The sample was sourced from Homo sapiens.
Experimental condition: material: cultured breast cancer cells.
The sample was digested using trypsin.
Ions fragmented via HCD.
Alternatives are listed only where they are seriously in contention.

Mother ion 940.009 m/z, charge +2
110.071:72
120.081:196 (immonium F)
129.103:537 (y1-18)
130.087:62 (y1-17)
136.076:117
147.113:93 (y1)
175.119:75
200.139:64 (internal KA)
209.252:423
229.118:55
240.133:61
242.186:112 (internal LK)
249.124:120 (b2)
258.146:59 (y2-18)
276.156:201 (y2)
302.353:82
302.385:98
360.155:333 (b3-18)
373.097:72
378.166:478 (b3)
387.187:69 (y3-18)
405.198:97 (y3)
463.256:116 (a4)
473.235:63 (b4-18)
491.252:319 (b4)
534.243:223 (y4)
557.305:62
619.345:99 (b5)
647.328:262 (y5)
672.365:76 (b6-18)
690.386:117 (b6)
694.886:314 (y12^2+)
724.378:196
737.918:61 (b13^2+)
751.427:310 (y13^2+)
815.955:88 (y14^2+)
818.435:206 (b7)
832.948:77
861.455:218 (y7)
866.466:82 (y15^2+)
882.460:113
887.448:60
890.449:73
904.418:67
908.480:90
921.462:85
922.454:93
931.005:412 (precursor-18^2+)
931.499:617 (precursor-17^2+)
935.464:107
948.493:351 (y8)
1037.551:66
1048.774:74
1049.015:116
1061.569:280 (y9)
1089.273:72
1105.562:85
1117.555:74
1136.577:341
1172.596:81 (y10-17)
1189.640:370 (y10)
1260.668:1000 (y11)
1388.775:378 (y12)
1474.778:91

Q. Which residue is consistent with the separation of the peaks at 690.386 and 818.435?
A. The match is glutamine (Q): gap 128.049, residue mass 128.059.

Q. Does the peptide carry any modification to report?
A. No, none to report.

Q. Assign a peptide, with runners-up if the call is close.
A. FTELKAQLSTILEEEK (confident)

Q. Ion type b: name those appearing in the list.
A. b2, b3, b4, b5, b6, b7 and b13.

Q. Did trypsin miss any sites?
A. It contains 1, located after K5.